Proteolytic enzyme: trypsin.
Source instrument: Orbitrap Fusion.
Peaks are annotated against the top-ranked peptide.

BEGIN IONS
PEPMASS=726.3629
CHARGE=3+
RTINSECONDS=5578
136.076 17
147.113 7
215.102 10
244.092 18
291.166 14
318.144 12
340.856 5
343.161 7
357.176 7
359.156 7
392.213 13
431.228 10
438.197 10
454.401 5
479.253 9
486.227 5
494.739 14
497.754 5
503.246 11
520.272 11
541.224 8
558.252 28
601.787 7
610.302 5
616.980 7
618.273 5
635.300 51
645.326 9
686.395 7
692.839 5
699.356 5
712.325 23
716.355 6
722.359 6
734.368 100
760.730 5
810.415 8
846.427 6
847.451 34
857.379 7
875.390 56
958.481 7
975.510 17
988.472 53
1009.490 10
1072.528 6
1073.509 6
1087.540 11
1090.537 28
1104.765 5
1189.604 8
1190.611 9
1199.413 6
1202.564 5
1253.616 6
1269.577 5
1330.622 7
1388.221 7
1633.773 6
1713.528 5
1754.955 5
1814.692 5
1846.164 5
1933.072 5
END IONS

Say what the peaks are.
147.113 is y1 +K; 291.166 is y3 +GS; 392.213 is y4 +T; 520.272 is y5 +Q; 635.300 is y6 +D; 734.368 is y7 +V; 847.451 is y8 +I; 975.510 is y9 +Q; 1090.537 is y10 +D; 1189.604 is y11 +V; 810.415 is y15^2; 645.326 is y18^3 +DQA; 359.156 is b3 +KDD; 558.252 is b5 +QA; 712.325 is b7 +PG; 875.390 is b8 +Y; 438.197 is b8^2; 988.472 is b9 +L; 494.739 is b9^2; 1087.540 is b10 +V; 1202.564 is b11 +D; 601.787 is b11^2; 1330.622 is b12 +Q; 722.359 is b13^2 +I; 503.246 is y5-17; 618.273 is y6-17; 716.355 is y7-18; 958.481 is y9-17; 479.253 is y9-18^2; 1072.528 is y10-18; 1073.509 is y10-17; 541.224 is b5-17; 857.379 is b8-18; 486.227 is b9-17^2; 215.102 is internal-VD; 244.092 is internal-DQ; 318.144 is internal-PGY; 343.161 is internal-VDQ; 357.176 is internal-DQI; 431.228 is internal-PGYL; 136.076 is Imm-Y; 1190.611 is y11 13C

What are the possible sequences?
KDDQAPGYLVDQIVDQTGSK (almost certain)